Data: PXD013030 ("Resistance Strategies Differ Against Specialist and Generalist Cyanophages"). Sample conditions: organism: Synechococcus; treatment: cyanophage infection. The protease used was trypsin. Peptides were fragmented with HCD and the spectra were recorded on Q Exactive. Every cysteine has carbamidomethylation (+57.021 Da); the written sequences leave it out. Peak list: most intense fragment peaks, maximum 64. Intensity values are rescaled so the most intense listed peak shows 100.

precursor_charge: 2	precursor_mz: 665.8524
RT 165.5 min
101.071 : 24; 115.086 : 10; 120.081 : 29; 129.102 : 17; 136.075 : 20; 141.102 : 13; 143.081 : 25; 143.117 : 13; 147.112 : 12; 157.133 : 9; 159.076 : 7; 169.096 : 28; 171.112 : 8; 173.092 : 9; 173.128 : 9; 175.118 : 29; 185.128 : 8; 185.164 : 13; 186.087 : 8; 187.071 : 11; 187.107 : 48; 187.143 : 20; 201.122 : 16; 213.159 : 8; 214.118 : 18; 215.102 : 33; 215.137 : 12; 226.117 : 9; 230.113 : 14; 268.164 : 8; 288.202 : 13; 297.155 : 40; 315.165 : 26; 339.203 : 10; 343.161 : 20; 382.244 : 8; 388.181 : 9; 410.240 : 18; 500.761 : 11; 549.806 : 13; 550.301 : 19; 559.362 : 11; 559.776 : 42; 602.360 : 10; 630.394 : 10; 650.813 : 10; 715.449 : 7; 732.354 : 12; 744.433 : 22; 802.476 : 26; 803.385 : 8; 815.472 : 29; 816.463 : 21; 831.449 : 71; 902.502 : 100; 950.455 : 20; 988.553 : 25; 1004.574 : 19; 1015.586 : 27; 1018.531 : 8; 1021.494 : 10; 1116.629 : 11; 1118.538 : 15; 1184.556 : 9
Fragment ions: 101.071 -> imm Q; 175.118 -> y1+; 187.107 -> a2+; 215.102 -> b2+; 315.165 -> a3+; 343.161 -> b3+; 549.806 -> y9-H2O++; 550.301 -> y9-NH3++; 602.360 -> y5+; 715.449 -> y6+; 802.476 -> y7+; 988.553 -> y8+
Best hit: DVQWSLADLKR, probability 90%
Molecular formula: C59H95N17O18; Monoisotopic mass: 1329.7041 Da; Error: -10.4 ppm; Share of listed intensity explained: 23%; Cleavages seen: 6 of 10; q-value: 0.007; Neutral mass: 1329.690 Da
Apparently also in the isolation window: AAATISANASAIIR/2 at m/z 665.38, with 143.081 -> b2+; 214.118 -> b3+; 288.202 -> y2+; 630.394 -> y6+; 744.433 -> y7+; 815.472 -> y8+; 902.502 -> y9+; 1015.586 -> y10+; 1116.629 -> y11+